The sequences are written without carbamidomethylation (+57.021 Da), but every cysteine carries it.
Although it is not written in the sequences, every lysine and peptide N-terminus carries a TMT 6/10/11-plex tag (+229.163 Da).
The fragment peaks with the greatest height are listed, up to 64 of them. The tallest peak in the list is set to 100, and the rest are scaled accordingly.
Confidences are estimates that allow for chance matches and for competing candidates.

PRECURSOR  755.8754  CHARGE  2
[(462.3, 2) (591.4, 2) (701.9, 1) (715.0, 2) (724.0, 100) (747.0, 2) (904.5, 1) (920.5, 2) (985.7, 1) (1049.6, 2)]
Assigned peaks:
y3 +TWR	462.3
y4 +E	591.4
y7 +ALE	904.5
b6	920.5
b7 +E	1049.6
p-H2O++	747.0
Likeliest peptide: TM(+15.99)EALEETWR
Probability: 90%
Alternatives: none found
Mods: oxidation on M2 | Molecular formula: C62[13C]4H104N15[15N]O22S | Calculated mass: 1509.7336 Da | Species: Homo sapiens | Neutral mass: 1509.736 Da | Order not shown by the fragments: T1-E3, A4-E6, T8-R10

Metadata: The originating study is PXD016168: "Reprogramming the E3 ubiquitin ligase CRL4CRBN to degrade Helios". Sampled organism(s): Homo sapiens. Sample details: run type: fraction series; strain: Jurkat; material: cells; health: T-cell acute lymphoblastic leukemia cell line; time: 4 hours; tmt channels: vehicle (DMSO) x3, ALV1 1 µM, ALV2 1 µM; fraction: 17. The peptides come from proteins digested with trypsin. MS instrument: Orbitrap Fusion Lumos | fragmentation: CID. Low-resolution MS/MS; allow 0.5 m/z on fragment masses.